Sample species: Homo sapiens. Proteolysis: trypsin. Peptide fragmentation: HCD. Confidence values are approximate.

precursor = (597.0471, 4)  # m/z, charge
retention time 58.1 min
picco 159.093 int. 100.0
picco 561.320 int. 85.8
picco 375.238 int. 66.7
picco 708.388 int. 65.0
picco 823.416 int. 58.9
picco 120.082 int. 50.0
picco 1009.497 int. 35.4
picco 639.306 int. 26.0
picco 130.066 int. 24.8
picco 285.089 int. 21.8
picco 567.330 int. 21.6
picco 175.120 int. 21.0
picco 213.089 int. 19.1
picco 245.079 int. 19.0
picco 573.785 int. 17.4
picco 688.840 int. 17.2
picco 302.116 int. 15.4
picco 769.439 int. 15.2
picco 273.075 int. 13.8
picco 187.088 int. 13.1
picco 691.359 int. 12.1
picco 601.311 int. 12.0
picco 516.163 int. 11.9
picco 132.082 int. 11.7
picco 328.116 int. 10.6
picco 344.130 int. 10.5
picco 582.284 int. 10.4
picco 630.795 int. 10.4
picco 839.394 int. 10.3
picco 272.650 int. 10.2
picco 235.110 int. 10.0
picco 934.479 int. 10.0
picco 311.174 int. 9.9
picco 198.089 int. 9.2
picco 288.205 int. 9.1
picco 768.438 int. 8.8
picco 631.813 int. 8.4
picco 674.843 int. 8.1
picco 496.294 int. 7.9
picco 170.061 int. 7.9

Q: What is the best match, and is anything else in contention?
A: NPQTHLKDPDMVWDFWSLR [99%]

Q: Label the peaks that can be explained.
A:
175.12: y1 +R
288.21: y2 +L
375.24: y3 +S
561.32: y4 +W
708.39: y5 +F
823.42: y6 +D
1009.50: y7 +W
691.36: b6
934.48: b8 +KD
573.79: b10^2+ +PD
639.31: b11^2+ +M
688.84: b12^2+ +V
839.39: b14^2+ +WD
272.65: y4-17^2+
630.80: b11-17^2+
213.09: internal DP
302.12: internal WD
328.12: internal DPD
344.13: internal PDM
120.08: imm F
159.09: imm W